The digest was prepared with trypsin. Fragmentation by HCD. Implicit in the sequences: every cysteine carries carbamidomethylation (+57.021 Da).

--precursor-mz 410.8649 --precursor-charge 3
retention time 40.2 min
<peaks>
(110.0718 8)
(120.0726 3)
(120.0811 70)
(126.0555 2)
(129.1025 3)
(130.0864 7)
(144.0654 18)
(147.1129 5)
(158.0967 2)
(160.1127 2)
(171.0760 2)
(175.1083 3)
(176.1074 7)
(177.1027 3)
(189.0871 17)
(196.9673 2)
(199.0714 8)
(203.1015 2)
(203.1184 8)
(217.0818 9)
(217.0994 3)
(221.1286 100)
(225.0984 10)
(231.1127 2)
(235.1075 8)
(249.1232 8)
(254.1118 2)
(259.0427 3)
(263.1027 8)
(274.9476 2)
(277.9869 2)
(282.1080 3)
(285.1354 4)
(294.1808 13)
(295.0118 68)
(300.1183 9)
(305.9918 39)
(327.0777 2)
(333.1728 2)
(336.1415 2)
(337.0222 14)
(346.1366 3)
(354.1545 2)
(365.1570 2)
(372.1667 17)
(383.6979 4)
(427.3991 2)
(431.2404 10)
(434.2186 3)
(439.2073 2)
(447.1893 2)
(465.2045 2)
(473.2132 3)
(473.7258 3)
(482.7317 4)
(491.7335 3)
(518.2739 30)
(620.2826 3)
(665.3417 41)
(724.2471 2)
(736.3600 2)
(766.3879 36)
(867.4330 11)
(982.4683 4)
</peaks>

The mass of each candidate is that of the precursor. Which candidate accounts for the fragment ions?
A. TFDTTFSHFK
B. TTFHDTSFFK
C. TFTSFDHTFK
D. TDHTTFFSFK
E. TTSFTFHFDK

A
The b and y ions that match come to 14 for A, 4 for B, 5 for C, 3 for D and 2 for E.

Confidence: 0.99
Fragment annotation:
* 221.1286 = a2
* 120.0811 = Imm-F
* 665.3417 = y5
* 766.3879 = y6
* 518.2739 = y4
* 372.1667 = FSH internal
* 189.0871 = DT-CO internal
* 294.1808 = y2
* 867.4330 = y7
* 225.0984 = SH internal
* 431.2404 = y3
* 217.0818 = DT internal
* 235.1075 = FS internal
* 263.1027 = FD internal
* 199.0714 = DT-H2O internal
* 110.0718 = Imm-H
* 249.1232 = b2
* 130.0864 = y1-NH3
* 147.1129 = y1
* 383.6979 = y6++
* 982.4683 = y8
* 482.7317 = y8-H2O++
* 285.1354 = HF internal
* 491.7335 = y8++
* 346.1366 = b3-H2O
* 129.1025 = y1-H2O
* 175.1083 = TT-CO internal
* 434.2186 = y7++
* 473.2132 = TFSH internal
* 217.0994 = FS-H2O internal
* 465.2045 = b4
* 354.1545 = FSH-H2O internal
* 203.1015 = TT internal
* 447.1893 = b4-H2O
* 333.1728 = y5++
* 231.1127 = b2-H2O